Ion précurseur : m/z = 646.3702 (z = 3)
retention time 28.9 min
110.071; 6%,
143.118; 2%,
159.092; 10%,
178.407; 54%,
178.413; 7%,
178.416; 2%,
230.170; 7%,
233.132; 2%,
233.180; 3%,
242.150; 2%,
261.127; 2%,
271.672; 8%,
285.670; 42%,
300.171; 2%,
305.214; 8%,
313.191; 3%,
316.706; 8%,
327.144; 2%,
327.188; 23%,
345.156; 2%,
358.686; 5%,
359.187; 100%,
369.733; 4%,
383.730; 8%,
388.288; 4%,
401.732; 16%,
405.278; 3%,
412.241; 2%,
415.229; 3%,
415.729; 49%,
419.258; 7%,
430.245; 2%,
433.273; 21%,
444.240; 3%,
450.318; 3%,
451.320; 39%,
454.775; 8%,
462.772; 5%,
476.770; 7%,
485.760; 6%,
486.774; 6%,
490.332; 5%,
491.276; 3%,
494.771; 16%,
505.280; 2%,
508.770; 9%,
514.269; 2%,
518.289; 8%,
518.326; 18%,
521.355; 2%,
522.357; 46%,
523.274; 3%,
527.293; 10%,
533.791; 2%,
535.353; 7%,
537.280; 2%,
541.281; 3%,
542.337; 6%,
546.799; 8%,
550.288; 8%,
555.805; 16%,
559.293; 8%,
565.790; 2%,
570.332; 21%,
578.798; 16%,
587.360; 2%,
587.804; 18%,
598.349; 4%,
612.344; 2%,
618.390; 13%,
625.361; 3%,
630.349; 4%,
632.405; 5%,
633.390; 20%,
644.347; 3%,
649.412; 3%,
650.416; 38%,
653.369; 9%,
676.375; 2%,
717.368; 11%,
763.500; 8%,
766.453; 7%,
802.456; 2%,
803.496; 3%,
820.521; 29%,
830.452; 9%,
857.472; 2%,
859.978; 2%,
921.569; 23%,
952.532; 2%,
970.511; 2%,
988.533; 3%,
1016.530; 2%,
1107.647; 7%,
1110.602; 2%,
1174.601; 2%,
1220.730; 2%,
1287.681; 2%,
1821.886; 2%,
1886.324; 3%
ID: [+304.2071]-QHM[+15.9949]LWTGIQAK[+304.2071]
Certainty: 99%
Not ruled out: none found
Mods: a TMTpro tag on the N-terminus, oxidation on M3 and a TMTpro tag on K11
Chemical formula: C75[13C]14H143N19[15N]4O22S
Share of listed intensity explained: 63%
Backbone bonds with an ion: 10 of 10
Source protein: DNA-directed RNA polymerase III subunit RPC5 (POLR3E, Q9NVU0)
Species: Homo sapiens
Precursor neutral mass: 1936.089 Da
Peaks accounted for: 110.071 = imm H | 159.092 = imm W | 233.132 = internal M[+15.9949]L-CO | 242.150 = internal IQ | 261.127 = internal M[+15.9949]L | 285.670 = b2++ | 300.171 = internal LW | 305.214 = tag ion | 327.144 = internal WTG-H2O | 345.156 = internal WTG | 359.187 = b3++ | 405.278 = a1 | 415.729 = b4++ | 433.273 = b1 | 451.320 = y1 | 508.770 = b5++ | 522.357 = y2 | 542.337 = a2 | 550.288 = b6-H2O++ | 559.293 = b6++ | 570.332 = b2 | 578.798 = b7-H2O++ | 587.804 = b7++ | 632.405 = y3-H2O | 633.390 = y3-NH3 | 644.347 = b8++ | 650.416 = y3 | 653.369 = b3-CH4SO | 717.368 = b3 | 763.500 = y4 | 766.453 = b4-CH4SO | 802.456 = a4 | 803.496 = y5-NH3 | 820.521 = y5 | 830.452 = b4 | 921.569 = y6 | 952.532 = b5-CH4SO | 988.533 = a5 | 1016.530 = b5 | 1107.647 = y7 | 1110.602 = b7-CH4SO | 1174.601 = b7 | 1220.730 = y8 | 1287.681 = b8

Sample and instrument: The sample material stems from Homo sapiens. Sample conditions: strain: HCT116; material: cell lysate; extract: soluble fraction after 48-58 °C heat gradient; multiplexed treatments: water control, O-acetyl-ADP-ribose, ADP-ribose, nicotinamide, NAD, AMP (1 mM each). The proteins underwent trypsin digestion. Instrument: Orbitrap Fusion Lumos; fragmentation: HCD.